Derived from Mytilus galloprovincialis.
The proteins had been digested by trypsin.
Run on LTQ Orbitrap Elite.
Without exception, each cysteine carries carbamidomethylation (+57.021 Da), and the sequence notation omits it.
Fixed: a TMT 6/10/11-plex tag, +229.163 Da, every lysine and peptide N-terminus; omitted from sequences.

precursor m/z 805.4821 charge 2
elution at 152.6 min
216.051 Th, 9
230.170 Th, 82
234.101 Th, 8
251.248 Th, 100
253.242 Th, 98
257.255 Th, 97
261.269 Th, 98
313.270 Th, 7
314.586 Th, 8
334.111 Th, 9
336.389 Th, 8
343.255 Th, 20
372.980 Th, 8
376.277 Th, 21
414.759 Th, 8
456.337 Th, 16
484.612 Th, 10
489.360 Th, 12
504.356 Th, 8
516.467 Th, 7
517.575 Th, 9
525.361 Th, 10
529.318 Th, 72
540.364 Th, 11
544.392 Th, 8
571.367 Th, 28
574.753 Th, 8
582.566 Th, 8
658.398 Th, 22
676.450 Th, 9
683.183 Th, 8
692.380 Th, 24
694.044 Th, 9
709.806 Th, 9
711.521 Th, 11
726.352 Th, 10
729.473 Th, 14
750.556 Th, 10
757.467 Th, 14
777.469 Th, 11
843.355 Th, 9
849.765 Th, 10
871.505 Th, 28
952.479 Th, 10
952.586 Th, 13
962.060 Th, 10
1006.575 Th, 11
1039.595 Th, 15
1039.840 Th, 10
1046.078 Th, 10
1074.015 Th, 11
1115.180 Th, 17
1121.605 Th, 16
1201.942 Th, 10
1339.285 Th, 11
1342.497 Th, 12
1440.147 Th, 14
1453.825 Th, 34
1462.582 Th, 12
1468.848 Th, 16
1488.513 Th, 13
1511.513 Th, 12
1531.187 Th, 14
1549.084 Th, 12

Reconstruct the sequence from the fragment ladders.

The precursor appears at m/z 805.4821 with charge 2+; its neutral mass is 1608.950 Da.

y ladder, read from the C-terminal end, beginning with water plus a proton (19.018):
y1 376.277: +357.259 = K(+229.16)
y2 489.360: +113.083 = L/I
y(n) 1039.595: +550.235 = a gap, not read here
From: last y ion; to: whole peptide (MH+); difference: 570.36 = a gap, not read here

b series (read from the N-terminus; start 1.007, a proton):
b1 343.255: +342.248 = L/I with the terminal +229.16
b2 456.337: +113.082 = L/I
b3 571.367: +115.030 = D
b4 658.398: +87.031 = S
b5 757.467: +99.069 = V
b6 871.505: +114.038 = N
b8 1121.605: +250.100 = perhaps S + Y (order unknown)
Between the last b ion and the whole peptide (MH+ - H2O): 470.34 = perhaps K(+229.16) + L/I (order unknown)

What the steps support is LLDSVN(250.100 Da)LK; they leave the rest open. Leu and Ile weigh the same, so both are written L.

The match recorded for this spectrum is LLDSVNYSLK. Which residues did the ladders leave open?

The gap of 250.100 is YS, calculated 250.095.
Peptide mass: 1608.949 Da (calculated).

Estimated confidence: firm
Labelled peaks:
230.170 → whole tag
343.255 → b1
376.277 → y1
456.337 → b2
489.360 → y2
571.367 → b3
658.398 → b4
729.473 → a5
757.467 → b5
871.505 → b6
1039.595 → y7
1121.605 → b8